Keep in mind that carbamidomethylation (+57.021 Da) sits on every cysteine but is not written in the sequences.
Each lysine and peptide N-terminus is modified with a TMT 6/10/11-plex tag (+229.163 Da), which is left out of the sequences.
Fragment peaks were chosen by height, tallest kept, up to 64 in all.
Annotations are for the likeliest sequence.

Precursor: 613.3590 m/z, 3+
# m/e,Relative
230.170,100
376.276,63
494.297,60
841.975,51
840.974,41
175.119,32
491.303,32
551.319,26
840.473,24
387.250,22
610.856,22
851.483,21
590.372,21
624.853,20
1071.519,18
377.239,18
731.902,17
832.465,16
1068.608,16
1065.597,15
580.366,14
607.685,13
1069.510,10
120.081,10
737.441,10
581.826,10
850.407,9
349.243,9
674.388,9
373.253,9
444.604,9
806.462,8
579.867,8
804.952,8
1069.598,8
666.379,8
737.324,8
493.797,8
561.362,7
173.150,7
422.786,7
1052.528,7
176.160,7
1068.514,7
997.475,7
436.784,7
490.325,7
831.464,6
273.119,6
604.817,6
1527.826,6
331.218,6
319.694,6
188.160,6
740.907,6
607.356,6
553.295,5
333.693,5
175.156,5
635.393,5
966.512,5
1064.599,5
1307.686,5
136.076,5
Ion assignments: 376.276 [y1 +K], 491.303 [y2 +D], 590.372 [y3 +V], 737.441 [y4 +F], 851.483 [y5 +N], 966.512 [y6 +D], 387.250 [b3²⁺ +GKE], 436.784 [b4²⁺ +V], 494.297 [b5²⁺ +D], 551.319 [b6²⁺ +N], 624.853 [b7²⁺ +F], 674.388 [b8²⁺ +V], 731.902 [b9²⁺ +D], 607.356 [prec-H2O³⁺], 607.685 [prec-NH3³⁺], 120.081 [imm(F)], 230.170 [intact tag]
Peptide candidates: {"GKEVDNFVDK": 0.99}
PTMs: only the fixed ones
Elemental formula: C74[13C]12H139N16[15N]3O24
Cleavages seen: 7 of 9
Protein: Coatomer subunit delta (Arcn1, Q66H80)
Residues: 232-241
Protein's organism: Rattus norvegicus
Order not fixed by the main ion series: G1-E3

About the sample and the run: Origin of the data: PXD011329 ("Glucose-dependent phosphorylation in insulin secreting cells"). Sample origin: Rattus norvegicus. The sample: strain: INS-1E; material: cell lysate; medium: Krebs-Ringer bicarbonate HEPES buffer; multiplexed conditions: high glucose 16.7 mM and low glucose 2.5 mM at 5, 30 and 60 min. Proteins were digested with trypsin. Tandem mass spectra were obtained on LTQ Orbitrap Elite.